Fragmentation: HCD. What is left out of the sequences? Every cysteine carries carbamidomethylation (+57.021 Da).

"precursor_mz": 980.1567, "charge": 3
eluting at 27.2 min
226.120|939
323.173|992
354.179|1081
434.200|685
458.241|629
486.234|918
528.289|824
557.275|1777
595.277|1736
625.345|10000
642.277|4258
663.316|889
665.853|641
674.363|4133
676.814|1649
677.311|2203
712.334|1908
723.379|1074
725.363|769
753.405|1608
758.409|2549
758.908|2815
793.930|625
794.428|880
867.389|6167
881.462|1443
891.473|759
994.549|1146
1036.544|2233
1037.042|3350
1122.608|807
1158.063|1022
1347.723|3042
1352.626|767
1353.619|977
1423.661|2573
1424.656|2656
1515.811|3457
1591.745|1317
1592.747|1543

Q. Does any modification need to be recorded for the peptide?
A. Yes, it has cyclisation to pyroglutamate on the N-terminus.

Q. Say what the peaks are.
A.
| m/z | ion |
|---|---|
| 528.289 | y4 |
| 625.345 | y5 +P |
| 753.405 | y6 +Q |
| 881.462 | y7 +Q |
| 994.549 | y8 +L |
| 1122.608 | y9 +Q |
| 1347.723 | y11 +PQ |
| 674.363 | y11(2+) |
| 1515.811 | y13 +PA |
| 758.409 | y13(2+) |
| 793.930 | y14(2+) +A |
| 1036.544 | y18(2+) |
| 642.277 | b5 |
| 867.389 | b7 +PQ |
| 434.200 | b7(2+) |
| 595.277 | b10(2+) +PPQ |
| 1352.626 | b11 +Y |
| 676.814 | b11(2+) |
| 1423.661 | b12 +A |
| 712.334 | b12(2+) |
| 1591.745 | b14 +PA |
| 665.853 | y11-17(2+) |
| 226.120 | internal-QP |
| 323.173 | internal-PQP |
| 354.179 | internal-QPQ |
| 486.234 | internal-PPQY |
| 557.275 | internal-PPQYA |
| 723.379 | internal-PQQLQQ |
| 677.311 | b11(2+)+i |
| 758.908 | y13(2+)+i |
| 794.428 | y14(2+)+i |
| 1037.042 | y18(2+)+i |
| 1353.619 | b11+i |
| 1424.656 | b12+i |
| 1592.747 | b14+i |

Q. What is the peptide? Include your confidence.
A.
- [Gln->pyro-Glu]-QHQHQPQPPQYAPAPQQLQQPPQQR: 0.99